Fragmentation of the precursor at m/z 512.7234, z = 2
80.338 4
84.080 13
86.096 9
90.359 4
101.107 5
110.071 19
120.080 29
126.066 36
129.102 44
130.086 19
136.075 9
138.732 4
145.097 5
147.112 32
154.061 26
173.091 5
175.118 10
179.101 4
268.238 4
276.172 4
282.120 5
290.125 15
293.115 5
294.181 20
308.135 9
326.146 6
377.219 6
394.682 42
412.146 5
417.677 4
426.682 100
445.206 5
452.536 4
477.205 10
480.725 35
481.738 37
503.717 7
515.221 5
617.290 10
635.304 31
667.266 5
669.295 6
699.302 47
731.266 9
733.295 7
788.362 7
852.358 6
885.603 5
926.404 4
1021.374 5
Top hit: ATH[Oxidation]EEM[Oxidation]FK
Posterior probability: 0.90
Close rivals: none close
Mods: oxidation on H3 and oxidation on M6
Chemical formula: C43H65N11O16S
Calculated monoisotopic mass: 1023.4331 Da
Bonds covered: 5 of 7
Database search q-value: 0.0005
Neutral mass: 1023.432 Da
Explained peaks: imm K-NH3 (84.080), imm K (101.107), imm H (110.071), imm F (120.080), y1-H2O (129.102), y1-NH3 (130.086), a2 (145.097), y1 (147.112), b2 (173.091), y2-H2O (276.172), y2 (294.181), b3-H2O (308.135), b3 (326.146), y3-CH4SO (377.219), y6-CH4SO++ (394.682), int(H[Oxidation]EE) (412.146), y6-H2O++ (417.677), y6++ (426.682), y7-CH4SO++ (445.206), y7++ (477.205), parent-CH4SO++ (480.725), parent-H2O++ (503.717), y5-CH4SO (635.304), b6-CH4SO (667.266), y5 (699.302), b6 (731.266), y6-CH4SO (788.362), y6 (852.358)

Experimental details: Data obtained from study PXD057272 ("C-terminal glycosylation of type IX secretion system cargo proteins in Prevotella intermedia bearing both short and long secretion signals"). The biological source of the sample is Prevotella intermedia ATCC 25611 = DSM 20706. Digested with trypsin. Acquisition was done on Orbitrap Fusion Lumos.